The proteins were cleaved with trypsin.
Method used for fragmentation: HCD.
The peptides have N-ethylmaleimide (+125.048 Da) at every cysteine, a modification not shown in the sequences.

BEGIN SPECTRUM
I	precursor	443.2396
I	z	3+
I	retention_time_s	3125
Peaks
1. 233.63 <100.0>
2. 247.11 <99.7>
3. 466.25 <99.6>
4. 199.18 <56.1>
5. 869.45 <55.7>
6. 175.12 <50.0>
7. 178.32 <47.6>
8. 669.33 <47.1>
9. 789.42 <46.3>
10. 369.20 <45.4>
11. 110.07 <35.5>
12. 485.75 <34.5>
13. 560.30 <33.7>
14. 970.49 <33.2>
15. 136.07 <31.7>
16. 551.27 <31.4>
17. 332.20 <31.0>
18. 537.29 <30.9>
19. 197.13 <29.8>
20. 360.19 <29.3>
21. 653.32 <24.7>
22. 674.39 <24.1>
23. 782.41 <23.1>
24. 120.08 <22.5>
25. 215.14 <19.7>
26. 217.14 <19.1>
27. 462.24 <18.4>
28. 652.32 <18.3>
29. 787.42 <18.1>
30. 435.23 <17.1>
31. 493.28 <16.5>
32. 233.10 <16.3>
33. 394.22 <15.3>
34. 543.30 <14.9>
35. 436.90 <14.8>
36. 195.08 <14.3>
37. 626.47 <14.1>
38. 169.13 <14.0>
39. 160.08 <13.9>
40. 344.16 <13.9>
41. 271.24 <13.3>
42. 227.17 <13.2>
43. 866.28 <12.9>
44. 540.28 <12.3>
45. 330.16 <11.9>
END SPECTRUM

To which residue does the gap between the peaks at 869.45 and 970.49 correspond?
For a gap of 101.04, the match is threonine (T), with residue mass 101.05.

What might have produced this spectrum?
LLMTSIEEHVR [0.99]

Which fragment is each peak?
a2 (199.18), y7 (869.45), y1 (175.12), y5 (669.33), immonium H (110.07), y8++ (485.75), y8 (970.49), y9++ (551.27), y6 (782.41), y5-NH3 (652.32), y7++ (435.23), y3-NH3 (394.22), b2 (227.17), y4 (540.28), SIE internal (330.16)

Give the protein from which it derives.
Acetyltransferase GNAT family (Rt10032_c01g0031, A0A511K953, Rhodotorula toruloides), residues 290 to 300; number of other genes with the same peptide: 2.